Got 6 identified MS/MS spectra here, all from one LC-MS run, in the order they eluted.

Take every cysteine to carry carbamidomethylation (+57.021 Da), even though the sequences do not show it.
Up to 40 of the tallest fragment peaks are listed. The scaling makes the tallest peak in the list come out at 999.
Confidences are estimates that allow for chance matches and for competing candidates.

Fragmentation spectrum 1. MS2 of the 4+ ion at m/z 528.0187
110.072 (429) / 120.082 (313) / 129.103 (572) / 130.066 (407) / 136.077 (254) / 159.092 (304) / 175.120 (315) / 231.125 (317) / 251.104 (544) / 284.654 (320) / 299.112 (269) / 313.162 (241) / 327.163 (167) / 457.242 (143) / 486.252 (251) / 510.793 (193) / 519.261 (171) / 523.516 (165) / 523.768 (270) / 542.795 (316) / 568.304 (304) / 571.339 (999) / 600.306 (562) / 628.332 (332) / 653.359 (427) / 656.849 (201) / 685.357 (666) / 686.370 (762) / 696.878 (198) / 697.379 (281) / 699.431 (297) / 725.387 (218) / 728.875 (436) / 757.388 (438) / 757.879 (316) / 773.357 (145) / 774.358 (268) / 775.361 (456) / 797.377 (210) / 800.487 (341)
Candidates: {"KHGSWGSGLDM[Oxidation]HTKPWIR": "almost certain"}
Monoisotopic mass: 2108.0374 Da
Precursor error: +3.9 ppm
Species: Homo sapiens
What each peak is:
  175.120 y1 +R
  571.339 y4 +PWI
  699.431 y5 +K
  800.487 y6 +T
  542.795 y8^2 +M[Oxidation]H
  600.306 y9^2 +D
  656.849 y10^2 +L
  685.357 y11^2 +G
  457.242 y11^3
  728.875 y12^2 +S
  486.252 y12^3
  757.388 y13^2 +G
  327.163 b6^2
  797.377 b8 +SG
  510.793 y8-CH4SO^2
  568.304 y9-CH4SO^2
  653.359 y11-CH4SO^2
  696.878 y12-CH4SO^2
  725.387 y13-CH4SO^2
  523.516 prec-H2O^4
  523.768 prec-NH3^4
  110.072 Imm-H
  159.092 Imm-W
  697.379 y12-CH4SO^2 M+1

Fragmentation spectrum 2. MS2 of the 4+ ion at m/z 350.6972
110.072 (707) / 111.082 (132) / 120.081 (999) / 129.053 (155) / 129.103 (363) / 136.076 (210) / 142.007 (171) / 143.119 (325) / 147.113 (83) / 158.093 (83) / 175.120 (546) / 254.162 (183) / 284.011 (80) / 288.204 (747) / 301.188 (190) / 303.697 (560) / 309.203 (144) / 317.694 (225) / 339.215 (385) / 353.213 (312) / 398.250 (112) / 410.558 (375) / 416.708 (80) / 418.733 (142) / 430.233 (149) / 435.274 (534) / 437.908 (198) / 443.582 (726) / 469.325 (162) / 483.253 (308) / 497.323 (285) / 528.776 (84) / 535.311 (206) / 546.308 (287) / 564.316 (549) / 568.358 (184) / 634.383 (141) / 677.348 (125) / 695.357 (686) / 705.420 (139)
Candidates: {"AVRQLHMEFLR": "almost certain"}
Monoisotopic mass: 1398.7554 Da
Precursor error: +3.0 ppm
Species: Homo sapiens
What each peak is:
  175.120 y1 +R
  288.204 y2 +L
  435.274 y3 +F
  564.316 y4 +E
  695.357 y5 +M
  416.708 y6^2 +H
  410.558 y9^3 +RQL
  443.582 y10^3 +V
  568.358 b5
  705.420 b6 +H
  353.213 b6^2
  418.733 b7^2 +M
  483.253 b8^2 +E
  158.093 y1-NH3
  546.308 y4-H2O
  677.348 y5-H2O
  309.203 b3-H2O
  143.119 a2
  398.250 int. RQL
  497.323 int. VRQL
  535.311 int. RQLH
  110.072 Imm-H
  120.081 Imm-F

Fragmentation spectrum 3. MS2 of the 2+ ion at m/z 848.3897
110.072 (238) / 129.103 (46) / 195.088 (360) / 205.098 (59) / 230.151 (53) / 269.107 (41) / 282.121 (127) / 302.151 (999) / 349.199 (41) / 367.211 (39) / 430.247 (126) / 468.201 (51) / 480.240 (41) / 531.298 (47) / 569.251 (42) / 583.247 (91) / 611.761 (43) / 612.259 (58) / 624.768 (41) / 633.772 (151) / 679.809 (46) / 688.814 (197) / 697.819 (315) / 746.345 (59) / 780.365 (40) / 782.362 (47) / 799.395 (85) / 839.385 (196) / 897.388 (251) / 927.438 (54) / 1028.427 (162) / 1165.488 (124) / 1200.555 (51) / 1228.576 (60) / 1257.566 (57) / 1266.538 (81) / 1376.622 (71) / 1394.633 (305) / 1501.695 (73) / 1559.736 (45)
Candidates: {"HGSWGSGLDMHTKPW": "almost certain"}
Monoisotopic mass: 1694.7624 Da
Precursor error: +1.5 ppm
What each peak is:
  205.098 y1 +W
  302.151 y2 +P
  430.247 y3 +K
  531.298 y4 +T
  799.395 y6 +MH
  1228.576 y11
  1501.695 y13 +SW
  195.088 b2 +HG
  282.121 b3 +S
  468.201 b4 +W
  612.259 b6 +GS
  782.362 b8 +GL
  897.388 b9 +D
  1028.427 b10 +M
  1165.488 b11 +H
  583.247 b11^2
  1266.538 b12 +T
  633.772 b12^2
  1394.633 b13 +K
  697.819 b13^2
  746.345 b14^2 +P
  624.768 b12-H2O^2
  1376.622 b13-H2O
  688.814 b13-H2O^2
  839.385 prec-H2O^2
  230.151 int. TK
  269.107 int. MH
  349.199 int. HTK-H2O
  367.211 int. HTK
  110.072 Imm-H

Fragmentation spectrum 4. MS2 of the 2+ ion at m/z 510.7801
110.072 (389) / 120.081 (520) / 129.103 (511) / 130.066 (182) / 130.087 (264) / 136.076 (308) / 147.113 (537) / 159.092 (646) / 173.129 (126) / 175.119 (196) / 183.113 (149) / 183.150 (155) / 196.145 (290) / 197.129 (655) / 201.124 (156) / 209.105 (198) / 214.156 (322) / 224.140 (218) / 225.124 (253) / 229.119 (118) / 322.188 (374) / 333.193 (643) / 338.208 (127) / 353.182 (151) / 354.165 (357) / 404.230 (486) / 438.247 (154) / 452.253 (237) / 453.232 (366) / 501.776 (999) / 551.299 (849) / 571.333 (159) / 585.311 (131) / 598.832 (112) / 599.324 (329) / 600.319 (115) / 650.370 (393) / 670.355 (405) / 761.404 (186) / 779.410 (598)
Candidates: {"QLEVFAWK": "almost certain"}
Monoisotopic mass: 1019.5440 Da
Precursor error: +1.6 ppm
Species: Homo sapiens
What each peak is:
  147.113 y1 +K
  333.193 y2 +W
  404.230 y3 +A
  551.299 y4 +F
  650.370 y5 +V
  779.410 y6 +E
  129.103 y1-H2O
  130.087 y1-NH3
  761.404 y6-H2O
  224.140 b2-H2O
  225.124 b2-NH3
  353.182 b3-H2O
  354.165 b3-NH3
  452.253 b4-H2O
  453.232 b4-NH3
  599.324 b5-H2O
  670.355 b6-H2O
  214.156 a2
  501.776 prec-H2O^2
  201.124 int. EV-CO
  229.119 int. EV
  120.081 Imm-F
  159.092 Imm-W

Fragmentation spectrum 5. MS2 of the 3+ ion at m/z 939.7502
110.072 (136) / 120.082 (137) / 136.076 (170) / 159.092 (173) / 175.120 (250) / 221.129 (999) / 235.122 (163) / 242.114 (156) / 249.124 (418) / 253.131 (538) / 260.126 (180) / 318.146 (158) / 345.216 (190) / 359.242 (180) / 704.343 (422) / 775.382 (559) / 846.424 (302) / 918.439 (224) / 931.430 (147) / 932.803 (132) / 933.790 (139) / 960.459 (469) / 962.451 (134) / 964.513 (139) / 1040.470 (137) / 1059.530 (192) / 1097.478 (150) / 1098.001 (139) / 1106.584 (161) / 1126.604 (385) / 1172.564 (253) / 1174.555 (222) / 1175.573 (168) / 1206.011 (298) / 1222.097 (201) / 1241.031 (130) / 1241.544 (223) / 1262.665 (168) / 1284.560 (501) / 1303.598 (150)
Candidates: {"TFSASEDNMESKWEDVNAAACDLAR": "highly likely"}
Monoisotopic mass: 2816.2018 Da
Precursor error: +9.6 ppm
Species: Homo sapiens
What each peak is:
  175.120 y1 +R
  359.242 y3 +LA
  1040.470 y18^2
  1206.011 y21^2 +SED
  1241.544 y22^2 +A
  249.124 b2 +TF
  318.146 b3-H2O
  221.129 a2
  120.082 Imm-F
  159.092 Imm-W

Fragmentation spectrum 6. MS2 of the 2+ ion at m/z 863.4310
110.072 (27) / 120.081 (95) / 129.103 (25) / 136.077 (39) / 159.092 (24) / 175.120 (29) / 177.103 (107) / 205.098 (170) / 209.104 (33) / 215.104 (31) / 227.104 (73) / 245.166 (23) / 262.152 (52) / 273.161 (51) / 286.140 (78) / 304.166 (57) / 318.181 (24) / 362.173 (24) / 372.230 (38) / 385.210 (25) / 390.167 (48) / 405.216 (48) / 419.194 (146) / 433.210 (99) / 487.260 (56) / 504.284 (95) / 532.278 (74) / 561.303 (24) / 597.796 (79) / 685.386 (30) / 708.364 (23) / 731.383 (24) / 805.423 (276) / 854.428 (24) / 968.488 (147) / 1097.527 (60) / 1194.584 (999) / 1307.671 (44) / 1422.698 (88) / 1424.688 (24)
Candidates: {"GFVDLPEYPFGLESR": "almost certain"}
Monoisotopic mass: 1724.8410 Da
Precursor error: +3.7 ppm
Species: Homo sapiens
What each peak is:
  175.120 y1 +R
  262.152 y2 +S
  504.284 y4 +LE
  561.303 y5 +G
  708.364 y6 +F
  805.423 y7 +P
  968.488 y8 +Y
  1097.527 y9 +E
  1194.584 y10 +P
  597.796 y10^2
  1307.671 y11 +L
  1422.698 y12 +D
  205.098 b2 +GF
  304.166 b3 +V
  419.194 b4 +D
  532.278 b5 +L
  177.103 a2
  854.428 prec-H2O^2
  215.104 int. VD
  227.104 int. PE
  318.181 int. FGL
  362.173 int. FVD
  390.167 int. PEY
  120.081 Imm-F
  136.077 Imm-Y

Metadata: Sample: Homo sapiens. Note that fragmentation was by HCD.